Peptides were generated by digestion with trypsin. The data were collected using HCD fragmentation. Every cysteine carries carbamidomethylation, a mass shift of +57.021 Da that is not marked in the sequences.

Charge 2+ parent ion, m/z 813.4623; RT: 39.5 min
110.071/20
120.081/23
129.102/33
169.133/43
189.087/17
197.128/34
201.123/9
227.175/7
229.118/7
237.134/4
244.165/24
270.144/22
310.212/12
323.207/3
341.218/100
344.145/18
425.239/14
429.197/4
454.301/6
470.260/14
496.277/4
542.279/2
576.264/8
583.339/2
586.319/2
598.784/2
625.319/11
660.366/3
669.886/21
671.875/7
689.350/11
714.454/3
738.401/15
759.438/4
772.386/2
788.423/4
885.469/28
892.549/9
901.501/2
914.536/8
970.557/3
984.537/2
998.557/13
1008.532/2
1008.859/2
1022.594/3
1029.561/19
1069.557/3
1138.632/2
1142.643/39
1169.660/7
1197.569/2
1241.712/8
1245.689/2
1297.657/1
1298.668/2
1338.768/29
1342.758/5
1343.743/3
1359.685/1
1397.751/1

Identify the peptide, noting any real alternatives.
TSVPVLDAELFIPPK - 99%

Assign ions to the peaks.
y2 244.165
y3 341.218
y4 454.301
y6 714.454
y8 914.536
y9 1029.561
y10 1142.643
y11 1241.712
y12 1338.768
y12++ 669.886
b2 189.087
y1-H2O 129.102
y3-H2O 323.207
b3-H2O 270.144
int VP-CO 169.133
int VP 197.128
int LD-CO 201.123
int LD 229.118
int PVL 310.212
int PVLD 425.239
int LDAE 429.197
int PVLDA 496.277
int PVLDAE 625.319
F immonium 120.081

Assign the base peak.
For m/z 341.218, the assignment is y3: the last 3 residues (PPK), charge 1+.

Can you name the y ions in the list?
y2, y3, y4, y6, y8, y9, y10, y11 and y12.

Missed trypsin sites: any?
No missed cleavages.

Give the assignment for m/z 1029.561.
The peak at m/z 1029.561 belongs to y9, i.e. the last 9 residues (DAELFIPPK), charge 1+.